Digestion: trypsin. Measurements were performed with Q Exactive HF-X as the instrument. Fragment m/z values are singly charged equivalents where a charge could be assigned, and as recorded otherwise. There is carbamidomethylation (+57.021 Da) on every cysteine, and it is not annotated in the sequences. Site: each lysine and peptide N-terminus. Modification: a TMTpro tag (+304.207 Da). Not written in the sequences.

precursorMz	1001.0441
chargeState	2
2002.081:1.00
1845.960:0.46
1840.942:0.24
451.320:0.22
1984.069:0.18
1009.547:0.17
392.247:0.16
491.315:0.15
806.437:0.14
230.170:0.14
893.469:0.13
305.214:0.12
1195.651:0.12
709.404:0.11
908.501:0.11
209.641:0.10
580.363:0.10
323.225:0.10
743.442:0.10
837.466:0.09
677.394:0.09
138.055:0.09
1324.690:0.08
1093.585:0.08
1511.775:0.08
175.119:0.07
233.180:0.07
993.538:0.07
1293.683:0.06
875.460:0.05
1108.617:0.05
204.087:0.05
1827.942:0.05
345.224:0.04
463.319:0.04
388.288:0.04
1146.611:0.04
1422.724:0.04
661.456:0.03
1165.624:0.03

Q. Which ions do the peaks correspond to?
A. 451.320 = y1 | 580.363 = y2 | 709.404 = y3 | 837.466 = y4 | 908.501 = y5 | 1009.547 = y6 | 1108.617 = y7 | 1195.651 = y8 | 1324.690 = y9 | 392.247 = b1 | 491.315 = b2 | 677.394 = b3 | 806.437 = b4 | 893.469 = b5 | 1093.585 = b7 | 875.460 = b5-18 | 1146.611 = b8-18 | 463.319 = a2 | 305.214 = intact tag

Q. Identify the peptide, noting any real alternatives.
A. SVWQ[+0.9840]SVTAQEEK
Probability: 0.99

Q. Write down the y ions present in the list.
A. y1, y2, y3, y4, y5, y6, y7, y8 and y9.